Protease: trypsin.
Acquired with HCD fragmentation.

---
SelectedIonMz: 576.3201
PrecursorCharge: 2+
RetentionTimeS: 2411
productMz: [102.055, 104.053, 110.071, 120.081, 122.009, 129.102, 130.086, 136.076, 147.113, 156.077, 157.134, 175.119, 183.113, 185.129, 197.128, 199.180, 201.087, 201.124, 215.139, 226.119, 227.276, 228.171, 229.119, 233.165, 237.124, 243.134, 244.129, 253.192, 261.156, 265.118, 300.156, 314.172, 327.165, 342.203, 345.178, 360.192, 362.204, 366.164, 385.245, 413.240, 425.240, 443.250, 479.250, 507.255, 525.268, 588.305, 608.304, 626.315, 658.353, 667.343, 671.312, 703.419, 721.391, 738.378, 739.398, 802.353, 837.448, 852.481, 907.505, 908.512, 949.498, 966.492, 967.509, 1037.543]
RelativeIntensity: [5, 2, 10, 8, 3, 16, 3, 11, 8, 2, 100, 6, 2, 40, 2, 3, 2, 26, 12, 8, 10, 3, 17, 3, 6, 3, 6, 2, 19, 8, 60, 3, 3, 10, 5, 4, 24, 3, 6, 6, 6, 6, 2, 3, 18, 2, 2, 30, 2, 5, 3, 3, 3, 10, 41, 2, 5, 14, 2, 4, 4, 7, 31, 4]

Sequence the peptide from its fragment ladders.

Precursor m/z 576.3201, charge 2+, neutral mass 1150.626 Da.

From a start of water plus a proton (19.018), the y ions read from the C-terminal end:
y1 147.113: +128.095 = K
y2 261.156: +114.043 = N
y3 362.204: +101.048 = T
y4 525.268: +163.064 = Y
y5 626.315: +101.047 = T
y6 739.398: +113.083 = L/I
y7 852.481: +113.083 = L/I
y8 967.509: +115.028 = D
Delta mass, final y ion to intact peptide (MH+): 184.12 = possibly A + L/I

b ladder as read from the N-terminus, with a proton (1.007) as the base:
b2 185.129: +184.122 = possibly A + L/I
b3 300.156: +115.027 = D
b4 413.240: +113.084 = L/I

Partial sequence: [184.122]DLLTYTNK. Mass does not tell L from I, so L stands for either.

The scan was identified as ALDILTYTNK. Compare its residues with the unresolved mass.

Gap 184.122 -> AL (184.121)
Total: 1150.623 Da calculated, 1150.626 Da from the precursor.

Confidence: very high, 99%
Peak annotations:
ion	m/z
y1-H2O	129.10
y1-NH3	130.09
imm. Y	136.08
y1	147.11
a2	157.13
b2	185.13
internal LT-H2O	197.13
internal LD-CO	201.12
internal LT	215.14
internal LD	229.12
internal TY-CO	237.12
y2-NH3	244.13
y2	261.16
internal TY	265.12
b3	300.16
internal LDI	342.20
y3-NH3	345.18
y3	362.20
internal TYT	366.16
a4	385.25
b4	413.24
internal DILT	443.25
internal LTYT	479.25
y4-H2O	507.26
y4	525.27
y5-H2O	608.30
y5	626.32
y6-H2O	721.39
y6	739.40
y7	852.48
y8-H2O	949.50
y8	967.51